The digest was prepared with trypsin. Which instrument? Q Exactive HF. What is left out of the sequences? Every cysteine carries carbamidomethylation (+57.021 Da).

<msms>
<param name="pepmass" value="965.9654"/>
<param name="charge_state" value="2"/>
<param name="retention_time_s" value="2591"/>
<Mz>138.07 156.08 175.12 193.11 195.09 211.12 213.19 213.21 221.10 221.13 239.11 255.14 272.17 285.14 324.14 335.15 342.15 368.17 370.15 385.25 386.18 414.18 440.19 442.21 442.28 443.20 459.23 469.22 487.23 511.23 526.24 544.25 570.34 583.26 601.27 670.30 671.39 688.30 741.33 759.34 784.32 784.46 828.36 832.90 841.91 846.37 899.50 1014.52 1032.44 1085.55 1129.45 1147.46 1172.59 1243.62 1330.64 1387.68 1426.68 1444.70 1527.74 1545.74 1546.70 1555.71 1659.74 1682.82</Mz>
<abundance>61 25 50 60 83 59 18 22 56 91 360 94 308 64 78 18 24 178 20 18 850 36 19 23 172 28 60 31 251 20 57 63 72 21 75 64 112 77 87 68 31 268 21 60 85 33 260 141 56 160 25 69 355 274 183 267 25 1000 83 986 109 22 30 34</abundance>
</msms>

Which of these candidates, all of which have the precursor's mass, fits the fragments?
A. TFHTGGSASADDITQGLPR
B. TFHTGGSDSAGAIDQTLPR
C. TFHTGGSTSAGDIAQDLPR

A.

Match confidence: high
Explained peaks:
175.12: y1
272.17: y2
385.25: y3
442.28: y4
570.34: y5
671.39: y6
784.46: y7
899.50: y8
1014.52: y9
1085.55: y10
1172.59: y11
1243.62: y12
1330.64: y13
1387.68: y14
1444.70: y15
1545.74: y16
1682.82: y17
841.91: y17²⁺
386.18: b3
487.23: b4
544.25: b5
601.27: b6
688.30: b7
759.34: b8
846.37: b9
1032.44: b11
1147.46: b12
1659.74: b17
255.14: y2-NH3
1426.68: y15-H2O
1527.74: y16-H2O
832.90: y17-H2O²⁺
368.17: b3-H2O
469.22: b4-H2O
526.24: b5-H2O
583.26: b6-H2O
670.30: b7-H2O
741.33: b8-H2O
828.36: b9-H2O
1129.45: b12-H2O
221.13: a2
459.23: a4
211.12: internal HT-CO
221.10: internal HT-H2O
239.11: internal HT
285.14: internal FH
443.20: internal FHTG